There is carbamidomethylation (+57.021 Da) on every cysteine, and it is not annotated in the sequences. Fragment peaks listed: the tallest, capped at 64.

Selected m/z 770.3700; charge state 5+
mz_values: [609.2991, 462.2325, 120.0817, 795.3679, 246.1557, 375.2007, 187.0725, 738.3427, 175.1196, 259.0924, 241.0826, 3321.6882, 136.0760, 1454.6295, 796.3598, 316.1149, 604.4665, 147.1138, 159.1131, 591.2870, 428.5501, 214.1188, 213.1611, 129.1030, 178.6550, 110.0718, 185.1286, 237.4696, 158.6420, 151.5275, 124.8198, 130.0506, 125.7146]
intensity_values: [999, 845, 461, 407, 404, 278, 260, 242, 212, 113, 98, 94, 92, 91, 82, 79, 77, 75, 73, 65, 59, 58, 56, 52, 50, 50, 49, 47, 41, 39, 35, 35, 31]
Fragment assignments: [(175.1196, "y(1)"), (246.1557, "y(2)"), (375.2007, "y(3)"), (462.2325, "y(4)"), (609.2991, "y(5)"), (738.3427, "y(6)"), (795.3679, "y(7)"), (591.2870, "y(5)-H2O"), (187.0725, "GE internal"), (241.0826, "EE-H2O internal"), (259.0924, "EE internal"), (316.1149, "EEG internal"), (110.0718, "imm(H)"), (120.0817, "imm(F)"), (136.0760, "imm(Y)")]
Match: LDHKFDLMYAKRAFVHWYVGEGMEEGEFSEAR, 0.60

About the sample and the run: This sample is of Homo sapiens origin. Protease: trypsin. Acquired with HCD fragmentation.